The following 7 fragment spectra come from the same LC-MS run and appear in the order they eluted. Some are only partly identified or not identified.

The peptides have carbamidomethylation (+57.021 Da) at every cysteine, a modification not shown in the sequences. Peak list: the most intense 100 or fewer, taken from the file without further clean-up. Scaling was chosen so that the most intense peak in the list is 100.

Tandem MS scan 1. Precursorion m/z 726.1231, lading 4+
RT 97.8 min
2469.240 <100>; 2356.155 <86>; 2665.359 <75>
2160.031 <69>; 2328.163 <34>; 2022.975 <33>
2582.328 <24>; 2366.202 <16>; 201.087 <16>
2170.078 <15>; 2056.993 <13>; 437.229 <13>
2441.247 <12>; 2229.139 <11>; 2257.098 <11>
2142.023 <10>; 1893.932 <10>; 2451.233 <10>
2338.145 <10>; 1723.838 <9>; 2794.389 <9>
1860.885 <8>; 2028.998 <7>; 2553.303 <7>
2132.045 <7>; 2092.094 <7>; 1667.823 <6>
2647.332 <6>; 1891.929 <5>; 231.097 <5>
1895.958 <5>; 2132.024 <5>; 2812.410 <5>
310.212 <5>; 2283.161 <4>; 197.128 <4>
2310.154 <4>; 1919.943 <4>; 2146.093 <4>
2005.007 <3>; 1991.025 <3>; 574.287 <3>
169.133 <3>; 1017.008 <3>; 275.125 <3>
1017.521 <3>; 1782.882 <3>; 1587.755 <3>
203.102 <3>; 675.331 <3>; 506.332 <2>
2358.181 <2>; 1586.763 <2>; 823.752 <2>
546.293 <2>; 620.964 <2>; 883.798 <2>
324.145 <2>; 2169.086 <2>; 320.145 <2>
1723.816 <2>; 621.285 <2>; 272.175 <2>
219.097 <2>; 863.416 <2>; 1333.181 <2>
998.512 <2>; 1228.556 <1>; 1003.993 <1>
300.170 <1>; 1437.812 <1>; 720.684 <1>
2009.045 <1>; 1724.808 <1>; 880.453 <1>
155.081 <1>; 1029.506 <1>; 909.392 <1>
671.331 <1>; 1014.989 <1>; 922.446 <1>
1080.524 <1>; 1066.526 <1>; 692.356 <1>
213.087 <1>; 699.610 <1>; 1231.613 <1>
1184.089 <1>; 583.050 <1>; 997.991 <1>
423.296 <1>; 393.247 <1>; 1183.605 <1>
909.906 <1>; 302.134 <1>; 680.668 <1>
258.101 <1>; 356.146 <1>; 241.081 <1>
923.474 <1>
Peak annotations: 219.097 -> y2, 320.145 -> y3, 2328.163 -> y20, 300.170 -> b2, 437.229 -> b3, 574.287 -> b4, 675.331 -> b5, 1228.556 -> b9, 1893.932 -> b15, 2022.975 -> b16, 2160.031 -> b17, 1080.524 -> b17++, 720.684 -> b17+++, 2257.098 -> b18, 2356.155 -> b19, 2469.240 -> b20, 823.752 -> b20+++, 2582.328 -> b21, 2812.410 -> b23, 201.087 -> y2-H2O, 302.134 -> y3-H2O, 2310.154 -> y20-H2O, 2142.023 -> b17-H2O, 2338.145 -> b19-H2O, 2451.233 -> b20-H2O, 2665.359 -> b22-H2O, 1333.181 -> b22-H2O++, 2794.389 -> b23-H2O, 272.175 -> a2, 546.293 -> a4, 2132.045 -> a17, 2441.247 -> a20, 169.133 -> internal PV-CO, 197.128 -> internal PV, 203.102 -> internal TE-CO, 213.087 -> internal TE-H2O, 231.097 -> internal TE, 275.125 -> internal HH, 310.212 -> internal PVL, 324.145 -> internal WH, 356.146 -> internal PEE, 423.296 -> internal PVLL
Call: IWHHTFYNELRVAPEEHPVLLTEA
ID confidence: almost certain, 99%
Theoretical neutral mass: 2900.4610 Da; Matched intensity: 75%; Termini: one end was not made by the enzyme; Residues whose order the peaks leave open: I1-W2, F6-E9, L10-E15

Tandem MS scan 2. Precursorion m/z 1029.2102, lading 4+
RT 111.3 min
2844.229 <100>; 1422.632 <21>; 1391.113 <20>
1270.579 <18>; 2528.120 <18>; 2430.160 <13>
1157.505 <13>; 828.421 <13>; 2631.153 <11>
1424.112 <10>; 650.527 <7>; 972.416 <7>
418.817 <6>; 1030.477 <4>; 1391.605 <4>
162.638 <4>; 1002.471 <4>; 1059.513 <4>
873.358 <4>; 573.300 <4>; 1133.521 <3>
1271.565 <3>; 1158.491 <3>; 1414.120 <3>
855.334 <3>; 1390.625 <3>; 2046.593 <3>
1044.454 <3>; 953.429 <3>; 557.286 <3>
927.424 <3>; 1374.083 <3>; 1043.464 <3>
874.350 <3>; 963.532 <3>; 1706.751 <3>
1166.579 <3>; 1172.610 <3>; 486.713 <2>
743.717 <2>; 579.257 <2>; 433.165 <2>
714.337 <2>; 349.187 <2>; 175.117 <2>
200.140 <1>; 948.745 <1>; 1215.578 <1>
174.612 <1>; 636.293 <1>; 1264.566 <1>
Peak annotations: 175.117 -> y1, 573.300 -> y5, 828.421 -> y8, 1002.471 -> y10, 1374.083 -> y26++, 2844.229 -> y27, 1422.632 -> y27++, 948.745 -> y27+++, 873.358 -> b7, 972.416 -> b8, 486.713 -> b8++, 1043.464 -> b9, 1157.505 -> b10, 579.257 -> b10++, 1270.579 -> b11, 714.337 -> y7-NH3, 1390.625 -> y27-CH4SO++, 1414.120 -> y27-NH3++, 855.334 -> b7-H2O, 1059.513 -> b10-H3PO4, 1172.610 -> b11-H3PO4
Call: RLS[Phospho]DSSFVANLPN[Deamidated]GYM[Oxidation]MDLQRPSSSSSSSSPASPATER
ID confidence: more likely than not, 65%
Close rivals: RLS[Phospho]DSSFVANLPNGYM[Oxidation]MDLQ[Deamidated]RPSSSSSSSSPASPATER (less likely, 20%)
Source protein: Synapsin-3 (syn3, A0A6P6K4U1)

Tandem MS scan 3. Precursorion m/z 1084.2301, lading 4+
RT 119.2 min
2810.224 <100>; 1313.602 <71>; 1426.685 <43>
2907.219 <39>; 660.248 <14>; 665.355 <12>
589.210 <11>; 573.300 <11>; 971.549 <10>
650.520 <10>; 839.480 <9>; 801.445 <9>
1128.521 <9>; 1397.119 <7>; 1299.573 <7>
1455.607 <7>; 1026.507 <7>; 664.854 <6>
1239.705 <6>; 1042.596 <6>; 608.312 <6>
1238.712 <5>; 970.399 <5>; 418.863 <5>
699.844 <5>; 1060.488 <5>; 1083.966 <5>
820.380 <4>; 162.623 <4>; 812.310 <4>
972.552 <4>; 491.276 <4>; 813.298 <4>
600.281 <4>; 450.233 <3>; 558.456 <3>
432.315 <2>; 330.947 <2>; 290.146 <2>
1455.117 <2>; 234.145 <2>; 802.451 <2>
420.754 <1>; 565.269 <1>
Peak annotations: 573.300 -> y5, 2907.219 -> y27, 1128.521 -> b9, 600.281 -> b10++, 1313.602 -> b11, 1426.685 -> b12, 1060.488 -> b18++, 1299.573 -> y25-H3PO4++, 608.312 -> b11-H3PO4++, 664.854 -> b12-H3PO4++, 665.355 -> b12-H3PO4++ isotope
Call: RRLS[Phospho]DSSFVANLPNGYMMDLQRPSSSSSSSSPAS[Phospho]PATER selected as M+1
ID confidence: less likely, 10%
Close rivals: RRLSDS[Phospho]SFVANLPNGYMMDLQRPSSSSSSSSPAS[Phospho]PATER selected as M+1 (less likely, 10%); RRLSDSS[Phospho]FVANLPNGYMMDLQRPSSSSSSSSPAS[Phospho]PATER selected as M+1 (less likely, 10%); RRLS[Phospho]DSSFVANLPNGYMMDLQRPSSSSSSSS[Phospho]PASPATER selected as M+1 (less likely, 5%)
The doubt is over which residue is modified.

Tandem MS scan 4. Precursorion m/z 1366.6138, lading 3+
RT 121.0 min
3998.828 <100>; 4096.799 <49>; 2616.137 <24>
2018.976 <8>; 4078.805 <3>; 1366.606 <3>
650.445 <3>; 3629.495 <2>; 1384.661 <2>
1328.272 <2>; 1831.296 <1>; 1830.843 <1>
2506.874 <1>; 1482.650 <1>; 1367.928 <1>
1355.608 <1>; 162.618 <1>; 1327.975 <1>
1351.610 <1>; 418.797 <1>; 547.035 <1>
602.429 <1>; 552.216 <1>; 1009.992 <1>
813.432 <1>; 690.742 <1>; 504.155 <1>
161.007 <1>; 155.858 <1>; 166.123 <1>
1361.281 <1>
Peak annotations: 2018.976 -> y20, 1009.992 -> y20++, 2616.137 -> y25, 1831.296 -> y35++, 552.216 -> b4, 1482.650 -> b13, 1384.661 -> b13-H3PO4, 1366.606 -> prec+++
Call: RLS[Phospho]DSSFVANLPN[Deamidated]GYMMDLQRPSSSSSSSSPASPATER
ID confidence: about even, 50%

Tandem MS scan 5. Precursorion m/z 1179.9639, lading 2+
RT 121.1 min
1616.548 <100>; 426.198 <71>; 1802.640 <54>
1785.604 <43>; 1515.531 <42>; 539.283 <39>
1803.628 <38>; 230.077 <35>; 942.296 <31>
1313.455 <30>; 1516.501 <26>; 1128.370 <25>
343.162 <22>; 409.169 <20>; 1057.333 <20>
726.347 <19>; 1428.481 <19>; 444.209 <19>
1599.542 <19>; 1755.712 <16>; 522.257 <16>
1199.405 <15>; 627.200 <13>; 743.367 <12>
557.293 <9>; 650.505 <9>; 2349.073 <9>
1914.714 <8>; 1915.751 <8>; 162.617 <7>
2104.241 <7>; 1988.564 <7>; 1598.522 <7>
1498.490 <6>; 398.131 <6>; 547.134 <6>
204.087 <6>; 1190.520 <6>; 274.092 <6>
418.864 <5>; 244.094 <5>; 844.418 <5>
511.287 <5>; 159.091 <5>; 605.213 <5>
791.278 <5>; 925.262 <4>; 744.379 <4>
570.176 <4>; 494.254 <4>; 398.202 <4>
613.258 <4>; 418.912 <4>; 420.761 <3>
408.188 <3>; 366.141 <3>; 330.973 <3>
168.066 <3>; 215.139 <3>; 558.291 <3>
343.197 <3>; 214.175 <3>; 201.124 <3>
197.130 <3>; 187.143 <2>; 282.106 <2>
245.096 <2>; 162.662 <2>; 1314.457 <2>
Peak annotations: 398.131 -> y4, 570.176 -> y6, 627.200 -> y7, 942.296 -> y10, 1057.333 -> y11, 1128.370 -> y12, 1199.405 -> y13, 1313.455 -> y14, 1428.481 -> y15, 1515.531 -> y16, 1616.548 -> y17, 1802.640 -> y18, 1915.751 -> y19, 230.077 -> b2, 343.162 -> b3, 444.209 -> b4, 557.293 -> b5, 743.367 -> b6, 844.418 -> b7, 1498.490 -> y16-NH3, 1598.522 -> y17-H2O, 1599.542 -> y17-NH3, 1785.604 -> y18-NH3, 426.198 -> b4-H2O, 539.283 -> b5-H2O, 726.347 -> b6-NH3, 187.143 -> internal LT-CO, 197.130 -> internal LT-H2O, 215.139 -> internal LT, 244.094 -> internal GEG, 159.091 -> immonium W, 558.291 -> b5 isotope, 1314.457 -> y14 isotope
Call: DNLTLWTSDNAADEGEGGDGGEN and a sodium ion in place of a proton (+21.982 Da), position not fixed by the fragments
ID confidence: highly likely, 90%

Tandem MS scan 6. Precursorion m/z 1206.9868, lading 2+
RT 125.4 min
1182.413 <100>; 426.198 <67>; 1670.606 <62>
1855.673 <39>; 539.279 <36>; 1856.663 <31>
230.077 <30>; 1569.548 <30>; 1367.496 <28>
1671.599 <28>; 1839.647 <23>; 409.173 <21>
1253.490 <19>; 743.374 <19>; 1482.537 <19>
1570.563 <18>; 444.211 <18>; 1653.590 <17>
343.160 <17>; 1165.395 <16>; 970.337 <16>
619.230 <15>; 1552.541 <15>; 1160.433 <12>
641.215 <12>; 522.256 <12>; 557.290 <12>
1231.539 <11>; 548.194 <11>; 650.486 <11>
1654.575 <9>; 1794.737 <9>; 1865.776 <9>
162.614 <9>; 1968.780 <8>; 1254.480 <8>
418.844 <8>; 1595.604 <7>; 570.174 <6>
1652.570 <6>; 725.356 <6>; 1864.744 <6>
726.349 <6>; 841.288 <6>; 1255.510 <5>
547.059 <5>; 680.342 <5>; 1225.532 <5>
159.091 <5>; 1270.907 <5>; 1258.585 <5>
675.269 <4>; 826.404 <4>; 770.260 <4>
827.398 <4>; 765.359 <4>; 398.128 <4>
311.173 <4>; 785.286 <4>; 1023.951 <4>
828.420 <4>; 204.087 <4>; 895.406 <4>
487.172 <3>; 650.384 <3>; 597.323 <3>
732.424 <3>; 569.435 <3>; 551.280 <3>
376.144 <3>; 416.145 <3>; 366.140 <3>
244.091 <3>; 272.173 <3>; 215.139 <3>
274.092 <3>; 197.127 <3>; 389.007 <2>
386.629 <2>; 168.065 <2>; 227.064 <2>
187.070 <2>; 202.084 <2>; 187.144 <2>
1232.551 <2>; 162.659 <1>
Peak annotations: 376.144 -> y4, 548.194 -> y6, 619.230 -> y7, 770.260 -> y8, 841.288 -> y9, 970.337 -> y10, 1182.413 -> y12, 1367.496 -> y14, 1482.537 -> y15, 1569.548 -> y16, 1670.606 -> y17, 230.077 -> b2, 343.160 -> b3, 444.211 -> b4, 557.290 -> b5, 743.374 -> b6, 1231.539 -> b11, 1794.737 -> b16, 1865.776 -> b17, 244.091 -> y2-H2O, 1165.395 -> y12-NH3, 1552.541 -> y16-NH3, 1652.570 -> y17-H2O, 1653.590 -> y17-NH3, 1839.647 -> y18-NH3, 426.198 -> b4-H2O, 539.279 -> b5-H2O, 725.356 -> b6-H2O, 726.349 -> b6-NH3, 826.404 -> b7-H2O, 202.084 -> a2, 187.070 -> internal GE, 187.144 -> internal LT-CO, 197.127 -> internal LT-H2O, 215.139 -> internal LT, 159.091 -> immonium W, 1232.551 -> b11 isotope, 1570.563 -> y16 isotope, 1671.599 -> y17 isotope
Call: DNLTLWTSDNAPDEAEAGDGGEN and a sodium ion in place of a proton (+21.982 Da), position not fixed by the fragments
ID confidence: highly likely, 90%
Source protein: 14-3-3 protein zeta-like (LOC113117373, A0A6P6R7I9)

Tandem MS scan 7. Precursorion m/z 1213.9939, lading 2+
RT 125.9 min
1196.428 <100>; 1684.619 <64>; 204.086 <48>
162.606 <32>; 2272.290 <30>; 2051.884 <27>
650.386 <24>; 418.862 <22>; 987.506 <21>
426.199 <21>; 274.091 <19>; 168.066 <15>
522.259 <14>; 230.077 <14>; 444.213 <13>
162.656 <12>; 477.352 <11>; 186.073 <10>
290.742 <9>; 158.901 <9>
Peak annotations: 1196.428 -> y12, 1684.619 -> y17, 230.077 -> b2, 444.213 -> b4, 2051.884 -> b19, 426.199 -> b4-H2O
Call: DNLTLWTSDNAPDEAEAGEGGEN with a sodium ion in place of a proton (+21.982 Da); the site is not settled
ID confidence: about even, 40%

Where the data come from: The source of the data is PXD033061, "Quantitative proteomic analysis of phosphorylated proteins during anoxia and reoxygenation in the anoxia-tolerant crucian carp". Material from Carassius carassius was analysed. The study asks how protein phosphorylation in the brain and liver of the anoxia-tolerant crucian carp changes during anoxia and reoxygenation. Fish were kept 5 days in normoxia, 5 days in anoxia, or 5 days in anoxia followed by 1 day of reoxygenation, and phosphopeptides were quantified label-free. This deposit holds only brain runs. Digestion protease: trypsin. The peptides were measured on Q Exactive.